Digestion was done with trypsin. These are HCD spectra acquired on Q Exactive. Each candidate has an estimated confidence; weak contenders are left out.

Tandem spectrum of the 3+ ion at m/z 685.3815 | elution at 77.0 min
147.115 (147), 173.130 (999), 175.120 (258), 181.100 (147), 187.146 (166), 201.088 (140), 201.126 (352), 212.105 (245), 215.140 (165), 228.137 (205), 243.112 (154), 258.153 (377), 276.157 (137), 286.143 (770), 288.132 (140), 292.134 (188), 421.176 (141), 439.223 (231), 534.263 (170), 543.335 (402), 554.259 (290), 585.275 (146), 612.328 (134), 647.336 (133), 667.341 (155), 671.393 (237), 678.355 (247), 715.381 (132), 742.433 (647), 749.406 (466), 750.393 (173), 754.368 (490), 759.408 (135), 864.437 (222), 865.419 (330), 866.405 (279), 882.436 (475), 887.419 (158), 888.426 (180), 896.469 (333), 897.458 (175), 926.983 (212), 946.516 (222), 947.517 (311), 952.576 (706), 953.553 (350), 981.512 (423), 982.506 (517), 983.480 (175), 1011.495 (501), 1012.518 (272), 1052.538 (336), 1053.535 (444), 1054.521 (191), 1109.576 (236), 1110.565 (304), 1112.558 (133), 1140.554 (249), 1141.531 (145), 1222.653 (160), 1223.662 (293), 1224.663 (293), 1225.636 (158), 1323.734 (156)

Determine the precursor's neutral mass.
The m/z less the proton mass (1.00728), all multiplied by 3, is 2053.123 Da.

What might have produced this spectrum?
YQELLVNQNPIAQPLASR 0.99

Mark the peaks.
175.12 y1, 543.34 y5, 671.39 y6, 742.43 y7, 952.58 y9, 292.13 b2, 421.18 b3, 534.26 b4, 647.34 b5

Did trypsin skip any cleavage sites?
There are none.

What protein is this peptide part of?
H/ACA ribonucleoprotein complex subunit 2 (NHP2, Q9NX24), residues 24 to 41.

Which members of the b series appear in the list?
b2, b3, b4 and b5.

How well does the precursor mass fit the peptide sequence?
Calculated m/z 685.3725 implies an error of +13.1 ppm.